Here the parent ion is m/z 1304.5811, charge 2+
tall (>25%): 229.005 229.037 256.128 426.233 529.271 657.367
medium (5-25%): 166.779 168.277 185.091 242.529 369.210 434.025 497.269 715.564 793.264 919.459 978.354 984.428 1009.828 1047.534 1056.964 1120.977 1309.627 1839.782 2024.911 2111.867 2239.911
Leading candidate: (+42.01)-AAALGASGGAGAGDDDFDQFDKPGAER
ID confidence: 90%
Mods: acetylation on the N-terminus | Molecular formula: C109H162N32O43 | Monoisotopic mass: 2607.1474 Da | Precursor mass error: +0.1 ppm | Protein match: RNA-binding protein 33 (RBM33, Q96EV2) | Protein positions: 2-28
Annotation: 529.271 [y5]; 657.367 [y6]; 919.459 [y8]; 1047.534 [y9]; 1309.627 [y11]; 1839.782 [y17]; 984.428 [y19++]; 2111.867 [y21]; 2239.911 [y23]; 185.091 [b2]; 256.128 [b3]; 369.210 [b4]; 426.233 [b5]; 497.269 [b6]

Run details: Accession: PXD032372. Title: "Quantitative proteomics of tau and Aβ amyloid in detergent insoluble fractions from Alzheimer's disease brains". This sample is of Homo sapiens origin. Recorded for this sample: material: frontal cortex; clinical group: Alzheimer's disease. Protein digestion was performed with trypsin. These are HCD spectra acquired on Orbitrap Eclipse.